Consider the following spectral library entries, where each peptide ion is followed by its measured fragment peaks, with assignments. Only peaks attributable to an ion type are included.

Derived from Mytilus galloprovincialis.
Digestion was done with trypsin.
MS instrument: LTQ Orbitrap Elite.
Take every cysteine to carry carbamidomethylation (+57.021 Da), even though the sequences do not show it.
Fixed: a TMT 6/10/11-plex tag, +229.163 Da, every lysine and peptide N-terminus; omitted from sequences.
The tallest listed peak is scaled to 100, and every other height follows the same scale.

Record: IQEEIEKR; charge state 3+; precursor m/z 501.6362
101.071 9 immonium Q
102.055 33 immonium E
158.092 5 y1-NH3
175.119 47 y1
230.170 100 cleaved tag
315.259 23 a1
343.254 39 b1
471.313 25 b2
515.350 25 y2-NH3
532.375 13 y2
572.360 16 a3
583.326 5 b3-NH3
600.355 58 b3
644.393 40 y3-NH3
661.417 5 y3
701.398 12 a4
729.397 83 b4
757.471 12 y4-NH3
774.500 15 y4
842.479 23 b5
886.515 6 y5-NH3
903.543 9 y5
971.523 26 b6
1015.548 10 y6-NH3
1032.575 16 y6
1143.610 15 y7-NH3
1160.640 17 y7
Probability: 90%
Also possible: LQEELEKR 10%